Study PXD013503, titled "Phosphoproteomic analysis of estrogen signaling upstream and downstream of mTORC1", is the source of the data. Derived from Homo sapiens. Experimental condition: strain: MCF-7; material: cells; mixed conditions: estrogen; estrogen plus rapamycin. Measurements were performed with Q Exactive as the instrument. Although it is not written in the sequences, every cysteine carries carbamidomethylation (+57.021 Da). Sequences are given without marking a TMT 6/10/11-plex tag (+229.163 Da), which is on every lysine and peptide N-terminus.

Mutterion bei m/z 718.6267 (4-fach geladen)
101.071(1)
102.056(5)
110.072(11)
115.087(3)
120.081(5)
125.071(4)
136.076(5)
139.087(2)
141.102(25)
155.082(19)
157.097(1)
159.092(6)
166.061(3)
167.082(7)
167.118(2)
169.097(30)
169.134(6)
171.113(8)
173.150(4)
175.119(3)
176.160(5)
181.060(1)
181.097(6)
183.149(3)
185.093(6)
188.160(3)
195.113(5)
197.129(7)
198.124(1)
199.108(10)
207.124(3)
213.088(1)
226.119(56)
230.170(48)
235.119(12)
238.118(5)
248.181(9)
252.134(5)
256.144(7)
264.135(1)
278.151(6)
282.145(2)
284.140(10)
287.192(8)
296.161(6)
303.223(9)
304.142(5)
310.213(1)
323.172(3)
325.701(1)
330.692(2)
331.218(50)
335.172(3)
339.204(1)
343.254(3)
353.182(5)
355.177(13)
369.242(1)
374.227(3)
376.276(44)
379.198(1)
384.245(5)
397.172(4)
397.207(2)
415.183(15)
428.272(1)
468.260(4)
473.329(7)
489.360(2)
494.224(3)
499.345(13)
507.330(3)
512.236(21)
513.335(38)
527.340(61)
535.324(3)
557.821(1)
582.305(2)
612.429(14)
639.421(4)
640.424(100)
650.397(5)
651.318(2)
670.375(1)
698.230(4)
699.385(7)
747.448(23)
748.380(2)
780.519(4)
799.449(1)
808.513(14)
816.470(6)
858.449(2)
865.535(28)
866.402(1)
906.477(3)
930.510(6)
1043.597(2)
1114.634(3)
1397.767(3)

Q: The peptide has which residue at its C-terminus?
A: Residue: lysine (K).

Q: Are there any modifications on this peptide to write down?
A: Yes, specifically phosphorylation on S18.

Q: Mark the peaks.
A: 110.07 Imm-H, 141.10 int(PA-CO), 155.08 int(GP), 159.09 Imm-W, 167.12 int(PP-CO), 169.10 int(PA), 169.13 int(PV-CO), 171.11 int(PT-CO), 181.10 int(PT-H2O), 185.09 int(DP-CO), 195.11 int(PP), 197.13 int(PV), 199.11 int(PT), 207.12 int(PH-CO), 213.09 int(DP), 226.12 int(PAG), 230.17 tag ion, 235.12 int(PH), 252.13 int(GPP), 256.14 int(PW-CO), 278.15 int(PPT-H2O), 284.14 int(PW), 296.16 int(PPT), 303.22 a1, 310.21 int(PVL), 323.17 int(PAGP), 325.70 y3++, 331.22 b1, 339.20 int(LPAG), 353.18 int(GPPT), 355.18 int(PWA), 374.23 y4++, 376.28 y1, 397.21 int(PPTT), 415.18 int(PTTD), 428.27 b2, 468.26 int(PWAL), 499.35 a3, 512.24 int(PPTTD), 513.34 y2, 527.34 b3, 535.32 int(PVLPAG), 557.82 y8-H3PO4++, 582.31 int(PWALN), 612.43 a4, 640.42 b4, 650.40 y3, 699.39 y10-H3PO4++, 747.45 y4, 748.38 y10++, 780.52 a6, 808.51 b6, 816.47 y5-H3PO4, 865.54 b7, 906.48 y14-H3PO4++, 930.51 y6-H3PO4, 1043.60 y7-H3PO4, 1114.63 y8-H3PO4, 1397.77 y10-H3PO4

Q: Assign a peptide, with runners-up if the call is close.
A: TPVLPAGPPTTDPWALNS[Phospho]PHHK - 0.99

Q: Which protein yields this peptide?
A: Epsin-3 (EPN3, Q9H201), residues 376 to 397.

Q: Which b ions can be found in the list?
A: b1, b2, b3, b4, b6 and b7.

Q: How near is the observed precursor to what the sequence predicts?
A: The mass error is -3.8 ppm, as the calculated m/z is 718.6294.

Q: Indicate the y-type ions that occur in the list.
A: y1, y2, y3, y4 and y10.